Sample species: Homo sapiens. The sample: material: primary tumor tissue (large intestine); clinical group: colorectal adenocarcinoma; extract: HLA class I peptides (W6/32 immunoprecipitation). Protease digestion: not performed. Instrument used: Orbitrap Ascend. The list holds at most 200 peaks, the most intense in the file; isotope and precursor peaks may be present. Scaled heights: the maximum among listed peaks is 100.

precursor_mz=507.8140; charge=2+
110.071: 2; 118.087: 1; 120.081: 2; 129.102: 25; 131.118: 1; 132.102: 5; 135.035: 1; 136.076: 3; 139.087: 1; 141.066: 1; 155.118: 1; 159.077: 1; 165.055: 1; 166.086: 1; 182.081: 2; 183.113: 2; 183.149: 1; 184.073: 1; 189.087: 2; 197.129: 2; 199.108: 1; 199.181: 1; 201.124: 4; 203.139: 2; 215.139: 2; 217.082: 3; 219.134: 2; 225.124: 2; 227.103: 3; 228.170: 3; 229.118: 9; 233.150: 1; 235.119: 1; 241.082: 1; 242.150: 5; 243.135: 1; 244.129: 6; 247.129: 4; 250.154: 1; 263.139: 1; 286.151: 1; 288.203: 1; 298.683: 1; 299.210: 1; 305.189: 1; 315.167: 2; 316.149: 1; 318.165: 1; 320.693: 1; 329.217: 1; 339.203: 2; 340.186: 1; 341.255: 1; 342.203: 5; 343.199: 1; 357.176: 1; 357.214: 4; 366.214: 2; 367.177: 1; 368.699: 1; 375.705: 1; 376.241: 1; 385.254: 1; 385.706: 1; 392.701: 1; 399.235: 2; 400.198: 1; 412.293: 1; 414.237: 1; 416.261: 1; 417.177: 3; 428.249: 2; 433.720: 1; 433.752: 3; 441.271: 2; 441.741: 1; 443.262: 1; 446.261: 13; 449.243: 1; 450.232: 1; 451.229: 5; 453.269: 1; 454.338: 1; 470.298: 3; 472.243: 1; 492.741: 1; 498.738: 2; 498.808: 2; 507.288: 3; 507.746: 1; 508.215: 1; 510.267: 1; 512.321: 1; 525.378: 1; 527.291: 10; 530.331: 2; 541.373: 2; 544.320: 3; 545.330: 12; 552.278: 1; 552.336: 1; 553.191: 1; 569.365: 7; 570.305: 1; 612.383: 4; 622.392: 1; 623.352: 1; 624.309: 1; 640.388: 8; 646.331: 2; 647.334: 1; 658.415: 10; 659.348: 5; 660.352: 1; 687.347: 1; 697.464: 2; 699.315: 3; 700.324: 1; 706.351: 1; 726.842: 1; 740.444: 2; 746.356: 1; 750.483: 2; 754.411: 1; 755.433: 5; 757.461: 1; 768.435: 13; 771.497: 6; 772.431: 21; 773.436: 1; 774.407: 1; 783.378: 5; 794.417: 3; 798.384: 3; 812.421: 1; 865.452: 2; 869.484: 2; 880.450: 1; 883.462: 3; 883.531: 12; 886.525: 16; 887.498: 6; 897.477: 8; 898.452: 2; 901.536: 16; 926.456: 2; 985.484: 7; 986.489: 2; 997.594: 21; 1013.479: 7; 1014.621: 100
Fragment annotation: y1 at 132.102; y2 at 247.129; y3 at 318.165; y4 at 446.261; y5 at 545.330; y6 at 658.415; y7 at 771.497; y8 at 886.525; b2 at 244.129; b3 at 357.214; b4 at 470.298; b5 at 569.365; b6 at 697.464; b8 at 883.531; y2-18 at 229.118; y4-18 at 428.249; b2-17 at 227.103; b3-18 at 339.203; b3-17 at 340.186; b4-17 at 453.269; b5-17 at 552.336; b7-18 at 750.483; b7-17^2+ at 376.241; b8-17^2+ at 433.752; a3 at 329.217; a5 at 541.373; precursor-18^2+ at 498.808; precursor at 1014.621; int. VKA at 299.210; int. KAD at 315.167; int. LVK at 341.255; int. DIL at 342.203; int. LVKA at 412.293; int. VKAD at 414.237; int. DILV at 441.271; int. ILVK at 454.338
ID: KDILVKADL
How sure: very strong, 99%
Modifications: none | Formula: C46H83N11O14 | Monoisotopic mass: 1013.6121 Da | Share of listed intensity explained: 45% | Cleavages seen: 8 of 8 | Protein: Trafficking protein particle complex subunit 13 (TRAPPC13, A5PLN9) | Protein's organism: Homo sapiens | Observed mass: 1013.613 Da | Stretches of unproven order: none